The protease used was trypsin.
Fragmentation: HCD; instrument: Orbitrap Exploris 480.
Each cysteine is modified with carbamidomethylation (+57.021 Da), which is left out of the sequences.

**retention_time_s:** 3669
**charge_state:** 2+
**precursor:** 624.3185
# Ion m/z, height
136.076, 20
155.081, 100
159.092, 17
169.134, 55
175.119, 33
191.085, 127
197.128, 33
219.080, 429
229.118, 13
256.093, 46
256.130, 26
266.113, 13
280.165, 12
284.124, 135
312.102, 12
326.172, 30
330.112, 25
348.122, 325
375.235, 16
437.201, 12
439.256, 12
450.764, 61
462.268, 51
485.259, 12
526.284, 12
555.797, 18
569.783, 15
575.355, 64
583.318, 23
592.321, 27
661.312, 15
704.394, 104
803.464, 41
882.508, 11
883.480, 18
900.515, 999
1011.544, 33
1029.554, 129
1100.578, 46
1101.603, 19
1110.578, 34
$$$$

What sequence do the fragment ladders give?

The neutral mass of the precursor (m/z 624.3185, 2+) is 1246.622 Da.

The y-ion series, read from the C-terminus, with a start of 19.018 (water plus a proton):
y1 175.119: +156.101 = R
y3 375.235: +200.116 = perhaps L/I + S, or T + V (order unknown)
y4 462.268: +87.033 = S
y5 575.355: +113.087 = L/I
y6 704.394: +129.039 = E
y7 803.464: +99.070 = V
y8 900.515: +97.051 = P
y9 1029.554: +129.039 = E
How far from the last y ion to MH+? 218.08 = perhaps A + M(+15.99), or M + S (order unknown)

Take a proton (1.007) as the start and read the b series from the N-terminus:
b2 219.080: +218.073 = perhaps A + M(+15.99), or M + S (order unknown)
b3 348.122: +129.042 = E

Reading, N- to C-terminus: [218.073 Da]EPVELS[200.116 Da]R (unresolved stretches are given as masses). Each L may be isoleucine.

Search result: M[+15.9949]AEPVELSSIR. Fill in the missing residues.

218.073 = M[+15.9949]A (calculated 218.073)
200.116 = SI (calculated 200.116)
The peptide's calculated mass is 1246.623 Da.

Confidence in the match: high, 99%
Identified fragments: y1 = 175.119 | y3 = 375.235 | y4 = 462.268 | y5 = 575.355 | y6 = 704.394 | y7 = 803.464 | y8 = 900.515 | y8²⁺ = 450.764 | y9 = 1029.554 | b2 = 219.080 | b3 = 348.122 | y8-H2O = 882.508 | y8-NH3 = 883.480 | y9-H2O = 1011.544 | b2-CH4SO = 155.081 | b3-CH4SO = 284.124 | b3-H2O = 330.112 | a2 = 191.085 | precursor-CH4SO²⁺ = 592.321 | PV-CO internal = 169.134 | PV internal = 197.128 | VE internal = 229.118 | EPV internal = 326.172 | PVEL internal = 439.256 | PVELS internal = 526.284